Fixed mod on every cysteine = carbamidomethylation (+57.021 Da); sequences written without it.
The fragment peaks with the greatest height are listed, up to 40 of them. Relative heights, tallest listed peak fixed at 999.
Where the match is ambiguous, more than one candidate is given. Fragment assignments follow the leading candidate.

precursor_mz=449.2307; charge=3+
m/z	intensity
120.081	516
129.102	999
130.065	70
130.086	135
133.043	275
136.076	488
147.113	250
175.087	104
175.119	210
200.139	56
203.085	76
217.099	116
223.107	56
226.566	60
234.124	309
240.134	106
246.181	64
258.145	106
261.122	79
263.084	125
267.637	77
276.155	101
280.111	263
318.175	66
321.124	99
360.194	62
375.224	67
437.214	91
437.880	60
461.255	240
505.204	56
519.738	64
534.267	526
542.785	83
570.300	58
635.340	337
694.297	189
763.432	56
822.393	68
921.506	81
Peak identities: 120.081 (immonium F), 129.102 (y1-H2O), 130.086 (y1-NH3), 136.076 (immonium Y), 147.113 (y1), 200.139 (internal AK), 234.124 (a2), 258.145 (y2-H2O), 261.122 (internal PY), 276.155 (y2), 318.175 (y5++), 360.194 (internal PYV), 375.224 (y3), 461.255 (y8++), 534.267 (y9-NH3++), 542.785 (y9++), 635.340 (y5), 763.432 (y6), 921.506 (y8)
Match: NFYSAKPYVEK - 99%
Chemical formula: C64H92N14O18 | Explained intensity: 67% | Bond coverage: 7 of 10 | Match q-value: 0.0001 | From protein: HAD-superfamily hydrolase, subfamily IIB (Ferpe_1868, H9UEH4) | Organism: Fervidobacterium pennivorans | Residues whose order the peaks leave open: N1-F2, S4-A5, P7-Y8

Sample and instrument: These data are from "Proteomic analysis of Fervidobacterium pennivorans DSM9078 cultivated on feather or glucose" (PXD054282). Species: Fervidobacterium pennivorans DSM 9078. Conditions of this sample: strain: DSM 9078; genome: CP003260. The proteins had been digested by trypsin. Mass spectrometer: Orbitrap Exploris 480.